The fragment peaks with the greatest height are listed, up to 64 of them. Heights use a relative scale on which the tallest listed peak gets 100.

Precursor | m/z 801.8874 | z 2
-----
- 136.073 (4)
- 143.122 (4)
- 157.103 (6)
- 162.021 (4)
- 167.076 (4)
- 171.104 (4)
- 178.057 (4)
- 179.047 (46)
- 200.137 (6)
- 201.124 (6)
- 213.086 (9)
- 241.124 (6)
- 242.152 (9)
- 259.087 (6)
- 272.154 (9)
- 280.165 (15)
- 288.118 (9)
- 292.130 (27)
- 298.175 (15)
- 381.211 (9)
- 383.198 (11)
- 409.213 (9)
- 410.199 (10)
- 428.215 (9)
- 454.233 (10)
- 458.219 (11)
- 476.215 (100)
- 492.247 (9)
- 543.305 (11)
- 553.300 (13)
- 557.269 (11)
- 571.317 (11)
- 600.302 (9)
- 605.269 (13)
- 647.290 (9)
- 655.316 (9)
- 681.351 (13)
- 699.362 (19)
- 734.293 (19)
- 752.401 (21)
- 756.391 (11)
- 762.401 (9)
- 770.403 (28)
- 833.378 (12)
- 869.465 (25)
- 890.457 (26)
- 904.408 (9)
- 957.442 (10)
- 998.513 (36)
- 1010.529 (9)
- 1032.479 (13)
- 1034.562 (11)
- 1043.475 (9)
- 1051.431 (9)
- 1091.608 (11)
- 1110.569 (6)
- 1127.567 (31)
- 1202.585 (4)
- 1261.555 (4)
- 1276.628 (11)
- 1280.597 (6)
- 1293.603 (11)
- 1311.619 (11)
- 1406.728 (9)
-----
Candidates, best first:
  AVTEGIQAVEEPSIC[+57.0215], probability 99%
Modified residues: carbamidomethylation on C15 | Precursor error: -0.3 ppm | Explained intensity: 64% | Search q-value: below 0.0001 | Residues whose order the peaks leave open: A1-E4, P12-S13
Peak identities: 179.047 = y1; 201.124 = int. VT; 242.152 = int. IQ; 280.165 = int. PSI-H2O; 288.118 = int. TEG; 292.130 = y2; 298.175 = int. PSI; 383.198 = b4-H2O; 428.215 = int. EGIQ; 458.219 = b5; 476.215 = y4; 553.300 = b6-H2O; 571.317 = b6; 605.269 = y5; 681.351 = b7-H2O; 699.362 = b7; 734.293 = y6; 752.401 = b8-H2O; 770.403 = b8; 833.378 = y7; 869.465 = b9; 904.408 = y8; 998.513 = b10; 1032.479 = y9; 1127.567 = b11; 1202.585 = y11; 1311.619 = b13; 1406.728 = b14-H2O

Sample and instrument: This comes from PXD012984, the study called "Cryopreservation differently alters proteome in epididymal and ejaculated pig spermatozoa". Sample from Sus scrofa domesticus. The sample: material: spermatozoa. Protease: trypsin. Mass spectrometer: TripleTOF 5600.